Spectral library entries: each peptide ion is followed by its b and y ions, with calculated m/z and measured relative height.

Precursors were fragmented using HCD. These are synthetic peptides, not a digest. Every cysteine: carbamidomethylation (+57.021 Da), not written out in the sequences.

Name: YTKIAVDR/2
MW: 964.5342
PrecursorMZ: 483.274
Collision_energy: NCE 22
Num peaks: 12
175.119 48 y1
265.118 33 b2
351.219 100 y6++
389.214 8 y3
393.213 27 b3
401.743 38 y7++
460.251 64 y4
506.297 30 b4
573.336 89 y5
577.334 7 b5
701.430 57 y6
791.430 10 b7

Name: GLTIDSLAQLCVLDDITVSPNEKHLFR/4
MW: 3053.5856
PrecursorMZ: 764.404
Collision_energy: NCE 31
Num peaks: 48
171.113 47 b2
175.119 14 y1
272.160 84 b3
322.187 10 y2
350.716 1 y5++
385.245 9 b4
435.271 12 y3
480.937 2 y12+++
500.271 14 b5
519.279 2 y13+++
520.785 40 y8++
557.621 2 y14+++
564.301 61 y9++
572.330 21 y4
587.304 10 b6
595.316 5 y15+++
613.836 31 y10++
628.339 15 y16+++
664.359 97 y11++
681.682 7 y17+++
719.377 4 y18+++
720.902 35 y12++
762.063 3 y19+++
771.425 9 b8
778.415 44 y13++
785.742 3 y20+++
829.468 4 y6
835.928 97 y14++
892.471 100 y15++
899.483 13 b9
942.005 53 y16++
943.511 9 y7
1012.567 9 b10
1022.020 72 y17++
1040.564 36 y8
1078.562 46 y18++
1127.596 50 y9
1142.591 18 y19++
1172.598 4 b11
1178.110 21 y20++
1226.664 11 y10
1271.666 4 b12
1278.168 2 y22++
1327.712 16 y11
1335.681 3 y23++
1440.796 3 y12
1555.823 2 y13
1670.850 1 y14

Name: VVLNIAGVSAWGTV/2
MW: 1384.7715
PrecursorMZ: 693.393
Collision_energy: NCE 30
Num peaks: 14
118.086 33 y1
199.144 100 b2
219.134 95 y2
276.155 31 y3
312.228 26 b3
426.271 72 b4
462.235 41 y4
539.355 60 b5
610.392 14 b6
620.304 19 y6
667.414 28 b7
766.482 43 b8
853.514 13 b9
924.551 15 b10

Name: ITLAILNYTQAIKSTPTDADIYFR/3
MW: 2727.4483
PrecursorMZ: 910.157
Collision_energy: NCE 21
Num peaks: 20
215.139 25 b2
328.223 7 b3
399.260 47 b4
512.344 38 b5
549.267 51 y9++
625.428 10 b6
707.354 33 y12++
763.896 10 y13++
784.399 6 y6
799.415 9 y14++
913.968 22 y16++
995.499 19 y17++
1052.521 56 y18++
1097.526 77 y9
1109.063 100 y19++
1165.605 59 y20++
1201.124 34 y21++
1257.666 28 y22++
1285.606 11 y11
1315.762 15 b12

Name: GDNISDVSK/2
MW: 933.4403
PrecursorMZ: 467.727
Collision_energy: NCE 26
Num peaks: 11
147.113 12 y1
173.056 12 b2
234.145 17 y2
287.099 18 b3
333.213 9 y3
381.703 3 y7++
400.183 3 b4
448.240 14 y4
535.272 100 y5
648.356 20 y6
762.399 19 y7

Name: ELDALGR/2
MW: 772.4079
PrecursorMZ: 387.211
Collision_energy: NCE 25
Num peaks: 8
175.119 10 y1
232.140 73 y2
243.134 7 b2
266.148 4 y5++
345.224 60 y3
416.262 42 y4
531.289 100 y5
644.373 4 y6

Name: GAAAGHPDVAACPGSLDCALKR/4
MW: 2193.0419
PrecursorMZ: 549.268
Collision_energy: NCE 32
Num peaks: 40
129.066 23 b2
175.119 11 y1
200.103 8 b3
244.171 2 y4++
271.140 1 b4
303.214 5 y2
324.187 4 y5++
372.866 15 y10+++
381.700 4 y6++
416.298 4 y3
424.206 4 b10++
426.209 4 y11+++
438.242 4 y7++
459.725 3 b11++
465.220 5 b6
481.758 7 y8++
487.335 3 y4
510.269 12 y9++
558.795 100 y10++
577.284 5 y16+++
622.970 3 y17+++
638.810 12 y11++
641.977 2 y18+++
647.366 10 y5
665.656 8 y19+++
674.329 6 y12++
677.300 2 b8
689.335 24 y20+++
709.848 5 y13++
762.393 17 y6
776.369 5 b9
847.406 10 b10
865.422 26 y16++
875.477 7 y7
918.443 13 b11
962.509 6 y8
1019.530 10 y9
1078.474 2 b12
1116.583 19 y10
1276.614 2 y11

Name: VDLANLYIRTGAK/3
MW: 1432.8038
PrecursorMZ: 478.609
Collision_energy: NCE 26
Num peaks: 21
147.113 3 y1
215.103 22 b2
218.150 1 y2
266.664 1 y5++
275.171 1 y3
323.206 1 y6++
328.187 3 b3
376.219 2 y4
399.224 1 b4
404.737 4 y7++
461.279 5 y8++
518.301 25 y9++
532.320 4 y5
553.819 52 y10++
610.362 93 y11++
645.404 7 y6
667.875 100 y12++
808.468 16 y7
921.552 5 y8
1035.595 5 y9
1106.632 2 y10

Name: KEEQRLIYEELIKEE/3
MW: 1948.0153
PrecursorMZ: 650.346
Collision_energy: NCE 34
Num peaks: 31
148.060 31 y1
258.145 15 b2
277.103 14 y2
336.177 11 b5++
387.187 10 b3
392.719 9 b6++
405.198 83 y3
449.261 19 b7++
515.246 2 b4
518.282 15 y4
530.793 12 b8++
595.314 42 b9++
631.366 7 y5
659.836 100 b10++
671.347 6 b5
716.378 63 b11++
760.409 6 y6
772.920 21 b12++
781.925 3 y12++
784.431 9 b6
836.967 2 b13++
846.446 8 y13++
889.451 5 y7
897.515 15 b7
910.967 12 y14++
1052.515 5 y8
1060.579 6 b8
1189.621 5 b9
1318.664 13 b10
1431.748 6 b11
1544.832 3 b12

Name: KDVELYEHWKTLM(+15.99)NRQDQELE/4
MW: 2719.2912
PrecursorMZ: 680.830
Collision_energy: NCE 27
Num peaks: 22
148.060 48 y1
244.129 3 b2
261.145 18 y2
343.198 2 b3
472.240 2 b4
507.748 3 b8++
585.324 3 b5
600.788 2 b9++
653.996 2 b15+++
664.835 6 b10++
696.683 2 b16+++
715.359 2 b11++
735.025 8 b17+++
777.711 22 b18+++
820.725 100 b19+++
826.397 5 y19+++
858.420 19 b20+++
864.739 3 y20+++
877.430 2 b7
1014.489 2 b8
1102.034 2 b17++
1230.584 2 b19++